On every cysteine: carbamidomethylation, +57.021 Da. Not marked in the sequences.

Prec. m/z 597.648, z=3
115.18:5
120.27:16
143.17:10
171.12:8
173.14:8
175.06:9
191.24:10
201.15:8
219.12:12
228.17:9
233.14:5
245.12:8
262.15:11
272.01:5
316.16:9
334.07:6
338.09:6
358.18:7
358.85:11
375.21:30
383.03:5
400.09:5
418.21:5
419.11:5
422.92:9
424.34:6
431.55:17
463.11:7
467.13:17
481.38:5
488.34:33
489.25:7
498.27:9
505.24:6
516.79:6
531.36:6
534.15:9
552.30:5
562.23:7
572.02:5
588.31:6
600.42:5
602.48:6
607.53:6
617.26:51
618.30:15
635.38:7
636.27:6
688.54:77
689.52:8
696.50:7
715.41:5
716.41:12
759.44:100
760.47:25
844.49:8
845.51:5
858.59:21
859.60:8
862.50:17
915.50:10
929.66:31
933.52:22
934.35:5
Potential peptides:
* FADEATVQAVAAEILSR	secure, 99%
Formula: C78H127N21O27
Calculated monoisotopic mass: 1789.9210 Da
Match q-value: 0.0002
Species: Methylorubrum extorquens
Observed mass: 1789.922 Da
Residues whose order the peaks leave open: F1-A2, V7-Q8
Assigned peaks: [(759.44, "y7"), (688.54, "y6"), (617.26, "y5"), (488.34, "y4"), (929.66, "y9"), (375.21, "y3"), (760.47, "y7 13C"), (933.52, "b9"), (858.59, "y8"), (431.55, "b8^2"), (467.13, "b9^2"), (862.50, "b8"), (618.30, "y5 13C"), (716.41, "b7-H2O"), (219.12, "b2"), (262.15, "y2"), (915.50, "b9-H2O"), (191.24, "a2"), (534.15, "b5"), (175.06, "y1"), (422.92, "b8-H2O^2"), (316.16, "b3-H2O"), (689.52, "y6 13C"), (245.12, "y2-NH3 or y4^2"), (201.15, "b2-H2O"), (859.60, "y8 13C"), (635.38, "b6"), (489.25, "y4 13C"), (463.11, "b4"), (358.18, "y3-NH3"), (334.07, "b3"), (516.79, "b10^2"), (552.30, "b11^2"), (600.42, "y5-NH3"), (934.35, "b9 13C")]

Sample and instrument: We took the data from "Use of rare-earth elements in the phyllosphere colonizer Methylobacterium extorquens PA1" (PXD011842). Derived from Methylorubrum extorquens PA1. Experimental condition: strain: PA1; material: bacterial cells. The digesting enzyme was trypsin. Recorded with HCD fragmentation (instrument: Orbitrap Fusion). Expect fragment mass errors of up to 0.5 m/z.